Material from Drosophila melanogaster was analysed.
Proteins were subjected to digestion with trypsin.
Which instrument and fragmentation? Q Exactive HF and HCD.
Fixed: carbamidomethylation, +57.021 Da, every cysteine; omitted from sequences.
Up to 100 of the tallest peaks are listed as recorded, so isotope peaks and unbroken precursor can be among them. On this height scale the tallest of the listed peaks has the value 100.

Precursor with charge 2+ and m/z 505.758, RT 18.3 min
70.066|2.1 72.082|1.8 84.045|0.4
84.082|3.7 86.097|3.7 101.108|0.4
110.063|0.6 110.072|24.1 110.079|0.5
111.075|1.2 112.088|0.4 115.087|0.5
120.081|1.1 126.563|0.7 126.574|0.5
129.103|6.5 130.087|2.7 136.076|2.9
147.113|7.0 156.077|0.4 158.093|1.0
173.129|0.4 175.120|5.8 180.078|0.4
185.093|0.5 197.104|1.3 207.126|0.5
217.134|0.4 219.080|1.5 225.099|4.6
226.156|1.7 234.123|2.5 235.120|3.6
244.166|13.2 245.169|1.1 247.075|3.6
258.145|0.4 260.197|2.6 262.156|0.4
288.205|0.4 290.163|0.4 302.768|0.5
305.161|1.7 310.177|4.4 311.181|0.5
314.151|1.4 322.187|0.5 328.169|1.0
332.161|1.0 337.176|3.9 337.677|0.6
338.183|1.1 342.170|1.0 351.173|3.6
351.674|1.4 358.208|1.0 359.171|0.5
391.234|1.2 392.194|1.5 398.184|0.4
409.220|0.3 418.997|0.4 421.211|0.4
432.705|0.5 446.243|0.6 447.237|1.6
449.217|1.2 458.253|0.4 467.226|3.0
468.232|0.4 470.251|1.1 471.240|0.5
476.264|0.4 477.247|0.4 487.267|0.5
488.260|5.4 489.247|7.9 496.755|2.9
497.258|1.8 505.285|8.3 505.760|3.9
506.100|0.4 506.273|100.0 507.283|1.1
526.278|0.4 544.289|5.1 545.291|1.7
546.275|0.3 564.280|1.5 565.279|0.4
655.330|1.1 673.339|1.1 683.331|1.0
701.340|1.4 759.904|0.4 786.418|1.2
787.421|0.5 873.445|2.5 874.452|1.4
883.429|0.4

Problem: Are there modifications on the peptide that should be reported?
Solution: No modification to report.

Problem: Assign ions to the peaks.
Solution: 147.113 = y1 | 310.177 = y2 | 447.237 = y3 | 544.289 = y4 | 673.339 = y5 | 786.418 = y6 | 873.445 = y7 | 225.099 = b2 | 467.226 = b4 | 564.280 = b5 | 701.340 = b6 | 351.173 = b6²⁺ | 432.705 = b7²⁺ | 129.103 = y1-H2O | 130.087 = y1-NH3 | 526.278 = y4-H2O | 449.217 = b4-H2O | 546.275 = b5-H2O | 683.331 = b6-H2O | 342.170 = b6-H2O²⁺ | 197.104 = a2 | 496.755 = prec-H2O²⁺ | 505.760 = prec²⁺ | 207.126 = PH-CO internal | 235.120 = PH internal | 398.184 = PHY internal | 477.247 = IEPH internal | 70.066 = Imm-P | 84.045 = Imm-E-H2O | 84.082 = Imm-K-NH3 | 86.097 = Imm-L/I | 101.108 = Imm-K | 110.072 = Imm-H | 136.076 = Imm-Y | 111.075 = Imm-H iso1 | 311.181 = y2 iso1 | 351.674 = b6²⁺ iso1 | 468.232 = b4 iso1 | 497.258 = prec-H2O²⁺ iso1 | 545.291 = y4 iso1 | 565.279 = b5 iso1 | 787.421 = y6 iso1 | 874.452 = y7 iso1

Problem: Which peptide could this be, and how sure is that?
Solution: HSIEPHYK, probability 99%

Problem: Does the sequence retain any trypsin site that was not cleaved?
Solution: Count: 0.

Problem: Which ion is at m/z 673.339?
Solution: The annotation at m/z 673.339 is y5, which stands for the last 5 residues (EPHYK), charge 1+.